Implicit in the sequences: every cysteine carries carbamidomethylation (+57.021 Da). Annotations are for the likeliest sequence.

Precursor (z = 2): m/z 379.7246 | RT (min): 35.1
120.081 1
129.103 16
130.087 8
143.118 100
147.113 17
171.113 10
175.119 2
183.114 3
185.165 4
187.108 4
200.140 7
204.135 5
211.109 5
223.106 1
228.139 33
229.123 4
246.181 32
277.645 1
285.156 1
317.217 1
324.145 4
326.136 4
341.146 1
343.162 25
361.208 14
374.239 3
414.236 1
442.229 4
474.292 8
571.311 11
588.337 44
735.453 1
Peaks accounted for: 147.113 [y1 +K], 246.181 [y2 +V], 361.208 [y3 +D], 474.292 [y4 +L], 588.337 [y5 +N], 171.113 [b2 +GI], 285.156 [b3 +N], 129.103 [y1-H2O], 130.087 [y1-NH3], 571.311 [y5-NH3], 143.118 [a2], 343.162 [int NLD], 442.229 [int NLDV]
Best hit: GINLDVK
Posterior probability: 99%
Chemical formula: C33H59N9O11; Theoretical neutral mass: 757.4334 Da; Precursor mass error: +1.6 ppm; Explained intensity: 77%; Bond coverage: 5 of 6; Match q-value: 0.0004; Species: Brucella abortus

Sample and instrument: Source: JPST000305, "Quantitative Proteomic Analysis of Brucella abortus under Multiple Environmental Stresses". The sample analysed here came from Brucella abortus. Recorded for this sample: strain: 104-M; material: cells. Peptides were generated by digestion with trypsin. MS used: Q Exactive.